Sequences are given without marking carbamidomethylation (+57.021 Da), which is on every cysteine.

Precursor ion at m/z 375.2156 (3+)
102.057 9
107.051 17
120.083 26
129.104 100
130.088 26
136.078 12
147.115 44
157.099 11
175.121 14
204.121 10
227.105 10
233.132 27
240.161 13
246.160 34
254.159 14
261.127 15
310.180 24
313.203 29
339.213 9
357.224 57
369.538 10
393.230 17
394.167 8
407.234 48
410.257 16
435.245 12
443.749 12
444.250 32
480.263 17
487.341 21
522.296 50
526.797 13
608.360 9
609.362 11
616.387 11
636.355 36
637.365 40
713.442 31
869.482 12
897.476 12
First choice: AQ(-17.03)EVPEAIRK
Probability correct: 70%
Other contenders: none of these (prob. 30%)
Neutral mass: 1122.625 Da
Marked peaks: y1 +K (147.115), y4 +AIR (487.341), y5 +E (616.387), y6 +P (713.442), y6^2 (357.224), y9^2 +Q(-17.03)EV (526.797), y1-H2O (129.104), y1-NH3 (130.088), b4-NH3 (394.167), prec-NH3^3 (369.538), Imm-E (102.057)

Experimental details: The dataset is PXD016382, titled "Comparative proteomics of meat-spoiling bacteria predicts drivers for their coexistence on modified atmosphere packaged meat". Conditions of this sample: material: bacterial cells; medium: meat simulation medium; time: exponential growth phase. Proteolytic enzyme: trypsin. Setup: Q Exactive HF-X, HCD.